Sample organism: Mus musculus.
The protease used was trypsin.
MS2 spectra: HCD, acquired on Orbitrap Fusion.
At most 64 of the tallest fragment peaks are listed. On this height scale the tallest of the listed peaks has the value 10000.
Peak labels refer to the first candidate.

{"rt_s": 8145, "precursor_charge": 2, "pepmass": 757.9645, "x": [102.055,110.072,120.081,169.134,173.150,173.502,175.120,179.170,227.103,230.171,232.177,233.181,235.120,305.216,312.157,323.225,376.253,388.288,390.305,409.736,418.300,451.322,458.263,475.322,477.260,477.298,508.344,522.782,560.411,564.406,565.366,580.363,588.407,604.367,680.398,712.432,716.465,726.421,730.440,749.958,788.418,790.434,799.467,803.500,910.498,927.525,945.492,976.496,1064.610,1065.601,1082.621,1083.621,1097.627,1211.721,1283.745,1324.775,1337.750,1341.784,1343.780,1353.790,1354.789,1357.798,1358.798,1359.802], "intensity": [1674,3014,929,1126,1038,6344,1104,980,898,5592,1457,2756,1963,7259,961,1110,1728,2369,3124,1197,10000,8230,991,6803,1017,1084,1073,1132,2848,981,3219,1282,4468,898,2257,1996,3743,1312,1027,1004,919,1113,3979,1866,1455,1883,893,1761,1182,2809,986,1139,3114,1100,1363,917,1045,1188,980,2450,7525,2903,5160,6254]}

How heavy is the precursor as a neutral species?
1513.914 Da, which is the difference m/z − 1.00728 multiplied by 2.

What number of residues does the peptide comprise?
8 residues.

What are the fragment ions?
- 120.081: imm F
- 305.216: cleaved tag
- 390.305: a1
- 418.300: b1
- 451.322: y1
- 475.322: b2
- 560.411: a3
- 565.366: y2
- 588.407: b3
- 712.432: y3
- 716.465: b4
- 799.467: y4
- 803.500: b5
- 910.498: y5-NH3
- 927.525: y5
- 1064.610: b7
- 1097.627: y7

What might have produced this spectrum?
1. (tmtpro)-LGIQSFNK(tmtpro), probability 99%

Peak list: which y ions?
y1, y2, y3, y4, y5 and y7.

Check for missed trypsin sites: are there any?
Zero.